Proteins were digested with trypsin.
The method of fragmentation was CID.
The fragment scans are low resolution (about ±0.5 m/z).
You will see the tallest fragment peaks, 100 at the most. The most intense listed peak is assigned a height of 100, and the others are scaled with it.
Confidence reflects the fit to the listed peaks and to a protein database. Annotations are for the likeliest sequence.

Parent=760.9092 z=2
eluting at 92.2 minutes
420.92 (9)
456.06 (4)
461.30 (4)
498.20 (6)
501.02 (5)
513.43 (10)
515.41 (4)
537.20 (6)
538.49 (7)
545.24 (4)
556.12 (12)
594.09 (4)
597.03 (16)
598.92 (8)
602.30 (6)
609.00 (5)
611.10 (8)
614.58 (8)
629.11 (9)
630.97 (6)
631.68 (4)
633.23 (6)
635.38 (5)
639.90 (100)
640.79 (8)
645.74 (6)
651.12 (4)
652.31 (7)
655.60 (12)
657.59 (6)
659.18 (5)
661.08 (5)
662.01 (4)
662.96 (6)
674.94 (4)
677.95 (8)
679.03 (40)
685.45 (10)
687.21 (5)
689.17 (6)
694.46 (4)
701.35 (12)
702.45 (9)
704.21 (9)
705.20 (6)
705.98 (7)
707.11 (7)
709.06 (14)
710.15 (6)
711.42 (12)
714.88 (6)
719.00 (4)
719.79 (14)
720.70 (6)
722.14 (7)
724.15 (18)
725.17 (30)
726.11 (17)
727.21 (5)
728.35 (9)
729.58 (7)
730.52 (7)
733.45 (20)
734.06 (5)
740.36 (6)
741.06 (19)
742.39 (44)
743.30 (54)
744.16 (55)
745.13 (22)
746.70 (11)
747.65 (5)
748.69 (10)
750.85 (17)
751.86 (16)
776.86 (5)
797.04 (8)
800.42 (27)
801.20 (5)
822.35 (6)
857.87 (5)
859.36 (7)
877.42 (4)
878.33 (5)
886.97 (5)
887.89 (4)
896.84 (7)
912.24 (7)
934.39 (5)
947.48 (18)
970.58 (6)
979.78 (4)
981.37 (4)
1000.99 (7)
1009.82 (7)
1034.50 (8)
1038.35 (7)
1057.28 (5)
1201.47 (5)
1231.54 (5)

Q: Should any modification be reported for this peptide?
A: None to report.

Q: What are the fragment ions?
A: 639.90 = y(11)²⁺; 743.30 = y(6); 800.42 = y(7); 947.48 = y(8); 556.12 = b(5)-H2O; 1034.50 = y(9); 515.41 = y(4)

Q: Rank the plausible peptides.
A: ELPFSFGDLLNLR (firm, 98%)

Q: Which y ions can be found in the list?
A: y4, y6, y7, y8, y9 and y11.

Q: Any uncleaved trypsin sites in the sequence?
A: No missed sites.